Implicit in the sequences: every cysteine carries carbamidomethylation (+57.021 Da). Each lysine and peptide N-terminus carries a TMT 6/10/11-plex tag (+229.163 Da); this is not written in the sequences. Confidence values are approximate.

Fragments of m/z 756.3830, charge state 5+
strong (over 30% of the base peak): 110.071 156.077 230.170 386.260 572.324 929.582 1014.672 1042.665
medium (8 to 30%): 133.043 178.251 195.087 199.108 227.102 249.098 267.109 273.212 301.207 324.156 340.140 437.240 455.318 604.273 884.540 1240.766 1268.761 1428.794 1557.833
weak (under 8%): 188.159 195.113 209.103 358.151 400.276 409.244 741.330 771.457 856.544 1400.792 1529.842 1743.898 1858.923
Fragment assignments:
156.077 → y1+ +H
604.273 → y5+
741.330 → y6+ +H
301.207 → b1+ +A
400.276 → b2+ +V
572.324 → b4+ +GD
929.582 → b5+ +K
1042.665 → b6+ +L
1268.761 → b8+ +PE
1428.794 → b9+ +C
1557.833 → b10+ +E
1743.898 → b12+ +AD
1858.923 → b13+ +D
267.109 → y2-H2O+
273.212 → a1+
1014.672 → a6+
1240.766 → a8+
1400.792 → a9+
1529.842 → a10+
195.087 → internal-HG
195.113 → internal-PP
199.108 → internal-PE-CO
209.103 → internal-AH
227.102 → internal-PE
324.156 → internal-PPE
358.151 → internal-HGY
437.240 → internal-PPEI
455.318 → internal-PK
110.071 → immonium H
133.043 → immonium C(cam)
230.170 → tag ion
Candidate peptides:
* AVGDKLPECEADDGCPKPPEIAHGYVEH: 90%
Modified residues: only the fixed ones | Elemental formula: C156[13C]12H260N39[15N]3O52S2 | Error: +1.0 ppm | Share of listed intensity explained: 86% | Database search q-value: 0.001 | Protein: Haptoglobin (HP, P00738) | Residues: 78-105 | Species: Homo sapiens | Cleavage: one end was not made by the enzyme | Stretches of unproven order: G3-D4, P7-E8, A11-D12, G14-A22, G24-E27

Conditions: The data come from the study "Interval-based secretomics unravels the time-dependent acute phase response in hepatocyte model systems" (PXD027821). Organism(s): Homo sapiens. Experimental condition: material: secretome (cell culture supernatant). The proteins were cleaved with trypsin. The instrument in this experiment was Q Exactive.